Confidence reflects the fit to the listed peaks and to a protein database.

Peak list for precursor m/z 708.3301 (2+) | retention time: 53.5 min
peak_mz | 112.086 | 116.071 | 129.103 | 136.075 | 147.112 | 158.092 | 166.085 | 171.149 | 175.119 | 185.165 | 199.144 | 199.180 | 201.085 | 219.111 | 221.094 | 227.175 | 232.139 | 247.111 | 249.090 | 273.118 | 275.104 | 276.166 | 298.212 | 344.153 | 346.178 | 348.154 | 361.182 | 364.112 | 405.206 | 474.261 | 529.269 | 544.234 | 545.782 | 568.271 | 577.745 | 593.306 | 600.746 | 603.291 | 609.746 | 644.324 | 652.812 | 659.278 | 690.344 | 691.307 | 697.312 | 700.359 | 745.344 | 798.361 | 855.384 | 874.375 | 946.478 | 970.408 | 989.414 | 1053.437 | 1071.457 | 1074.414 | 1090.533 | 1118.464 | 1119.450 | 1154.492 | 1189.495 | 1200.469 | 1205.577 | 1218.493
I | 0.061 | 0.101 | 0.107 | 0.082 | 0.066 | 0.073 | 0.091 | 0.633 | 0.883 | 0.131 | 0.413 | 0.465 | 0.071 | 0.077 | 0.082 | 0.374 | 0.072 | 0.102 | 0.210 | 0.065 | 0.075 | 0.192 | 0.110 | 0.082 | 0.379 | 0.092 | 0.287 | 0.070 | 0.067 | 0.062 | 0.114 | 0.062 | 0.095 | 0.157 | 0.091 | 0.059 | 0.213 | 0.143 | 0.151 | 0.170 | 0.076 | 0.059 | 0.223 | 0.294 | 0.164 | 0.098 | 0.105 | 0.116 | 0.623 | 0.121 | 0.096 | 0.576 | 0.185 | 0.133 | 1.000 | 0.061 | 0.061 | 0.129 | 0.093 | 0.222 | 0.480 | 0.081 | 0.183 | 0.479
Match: ILAEDETDQREP
How sure: 90%
Molecular formula: C58H94N16O25 | Calculated mass: 1414.6576 Da | Mass error: -8.4 ppm | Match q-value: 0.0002 | Precursor neutral mass: 1414.646 Da | Residues the ladder does not order: D5-E6, T7-D8, Q9-E11
Fragment matches: 1189.50 (y10), 199.18 (a2), 227.18 (b2), 989.41 (y8), 1118.46 (y9), 529.27 (y4), 298.21 (b3), 745.34 (y6), 116.07 (y1), 112.09 (immonium R-NH3)
Probably co-isolated: VVM(+15.99)TDGTEYETR (2+), giving 175.12 (y1), 199.14 (b2), 276.17 (y2), 346.18 (b3), 405.21 (y3), 568.27 (y4), 697.31 (y5), 798.36 (y6), 855.38 (y7), 970.41 (y8), 1071.46 (y9), 1218.49 (y10)

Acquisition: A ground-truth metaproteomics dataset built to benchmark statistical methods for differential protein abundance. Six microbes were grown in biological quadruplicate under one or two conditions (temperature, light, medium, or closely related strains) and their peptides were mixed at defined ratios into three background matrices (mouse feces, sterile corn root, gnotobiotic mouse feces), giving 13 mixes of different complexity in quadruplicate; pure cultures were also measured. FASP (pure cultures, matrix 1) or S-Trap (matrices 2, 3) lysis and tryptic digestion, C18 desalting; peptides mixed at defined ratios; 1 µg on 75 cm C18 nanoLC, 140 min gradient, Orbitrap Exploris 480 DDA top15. The digest was prepared with trypsin. The instrument was Orbitrap Exploris 480, and the fragmentation method was HCD.